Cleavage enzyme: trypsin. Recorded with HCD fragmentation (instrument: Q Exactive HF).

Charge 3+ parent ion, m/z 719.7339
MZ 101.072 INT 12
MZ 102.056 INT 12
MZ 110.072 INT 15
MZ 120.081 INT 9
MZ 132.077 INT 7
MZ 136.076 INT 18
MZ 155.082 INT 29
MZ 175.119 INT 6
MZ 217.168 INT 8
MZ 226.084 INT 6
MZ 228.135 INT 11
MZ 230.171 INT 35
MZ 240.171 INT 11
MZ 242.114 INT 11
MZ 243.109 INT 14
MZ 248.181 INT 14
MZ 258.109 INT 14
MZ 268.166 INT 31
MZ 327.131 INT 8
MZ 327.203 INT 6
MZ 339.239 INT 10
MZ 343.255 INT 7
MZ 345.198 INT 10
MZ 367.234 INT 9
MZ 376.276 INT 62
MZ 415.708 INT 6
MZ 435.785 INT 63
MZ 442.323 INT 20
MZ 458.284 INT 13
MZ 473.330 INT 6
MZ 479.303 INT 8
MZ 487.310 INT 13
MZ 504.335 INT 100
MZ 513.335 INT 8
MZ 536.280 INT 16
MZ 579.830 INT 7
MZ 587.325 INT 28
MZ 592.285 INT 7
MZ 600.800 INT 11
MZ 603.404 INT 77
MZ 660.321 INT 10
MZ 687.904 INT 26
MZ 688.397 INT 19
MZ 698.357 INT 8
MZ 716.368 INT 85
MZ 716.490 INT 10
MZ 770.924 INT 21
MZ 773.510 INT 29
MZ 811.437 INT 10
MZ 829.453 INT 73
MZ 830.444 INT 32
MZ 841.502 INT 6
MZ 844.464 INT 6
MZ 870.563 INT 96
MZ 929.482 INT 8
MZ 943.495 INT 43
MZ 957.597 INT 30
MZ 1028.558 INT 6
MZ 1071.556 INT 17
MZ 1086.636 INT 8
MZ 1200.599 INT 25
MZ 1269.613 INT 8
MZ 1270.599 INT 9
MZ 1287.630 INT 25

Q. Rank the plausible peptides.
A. [+229.1629]-DLEELNQESPGLVQK[+229.1629] (0.99)

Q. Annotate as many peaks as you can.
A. 101.072 imm. Q | 102.056 imm. E | 155.082 int PG | 228.135 int LN | 230.171 intact tag | 242.114 int SPG | 243.109 int NQ | 258.109 int QE | 268.166 int PGL | 345.198 b1 | 367.234 int PGLV | 376.276 y1 | 435.785 y6^2 | 458.284 b2 | 479.303 y7^2 | 487.310 y2-NH3 | 504.335 y2 | 587.325 b3 | 603.404 y3 | 698.357 b4-H2O | 716.368 b4 | 716.490 y4 | 773.510 y5 | 811.437 b5-H2O | 829.453 b5 | 870.563 y6 | 943.495 b6 | 957.597 y7 | 1071.556 b7 | 1086.636 y8 | 1200.599 b8 | 1269.613 b9-H2O | 1270.599 b9-NH3 | 1287.630 b9

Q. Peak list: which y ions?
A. y1, y2, y3, y4, y5, y6, y7 and y8.